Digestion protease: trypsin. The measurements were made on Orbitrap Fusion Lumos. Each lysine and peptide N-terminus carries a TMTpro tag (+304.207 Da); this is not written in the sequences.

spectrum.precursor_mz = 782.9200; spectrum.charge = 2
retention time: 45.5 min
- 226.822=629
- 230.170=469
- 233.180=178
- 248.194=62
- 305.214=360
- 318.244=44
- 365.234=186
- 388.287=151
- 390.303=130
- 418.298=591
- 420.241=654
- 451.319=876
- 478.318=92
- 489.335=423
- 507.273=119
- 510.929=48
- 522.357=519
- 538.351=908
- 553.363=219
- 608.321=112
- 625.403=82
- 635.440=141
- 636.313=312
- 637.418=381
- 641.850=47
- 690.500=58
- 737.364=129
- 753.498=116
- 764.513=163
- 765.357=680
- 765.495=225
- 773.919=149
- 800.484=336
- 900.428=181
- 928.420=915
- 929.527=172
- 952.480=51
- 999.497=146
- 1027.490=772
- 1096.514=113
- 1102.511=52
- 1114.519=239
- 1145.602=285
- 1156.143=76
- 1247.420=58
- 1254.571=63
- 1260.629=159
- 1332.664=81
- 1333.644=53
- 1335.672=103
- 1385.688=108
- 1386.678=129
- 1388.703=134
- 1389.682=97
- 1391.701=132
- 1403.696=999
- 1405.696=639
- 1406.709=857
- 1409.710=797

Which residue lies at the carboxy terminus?
K, lysine.

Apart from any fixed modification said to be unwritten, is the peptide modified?
Yes. Modification list: deamidation on Q3.

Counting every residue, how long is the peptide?
8 residues.

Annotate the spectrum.
y1 +K = 451.319; y2 +S = 538.351; y3 +V = 637.418; y4 +Y = 800.484; y5 +E = 929.527; y7 +SQ[+0.9840] = 1145.602; b1 +D = 420.241; b2 +S = 507.273; b3 +Q[+0.9840] = 636.313; b4 +E = 765.357; b5 +Y = 928.420; b6 +V = 1027.490; b7 +S = 1114.519; b7-H2O = 1096.514; a3 = 608.321; a4 = 737.364; a5 = 900.428; a6 = 999.497; parent-H2O^2+ = 773.919; cleaved tag = 305.214

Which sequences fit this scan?
DSQ[+0.9840]EYVSK, 0.99

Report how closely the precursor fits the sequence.
m/z (calc) = 782.9212; error = -1.5 ppm.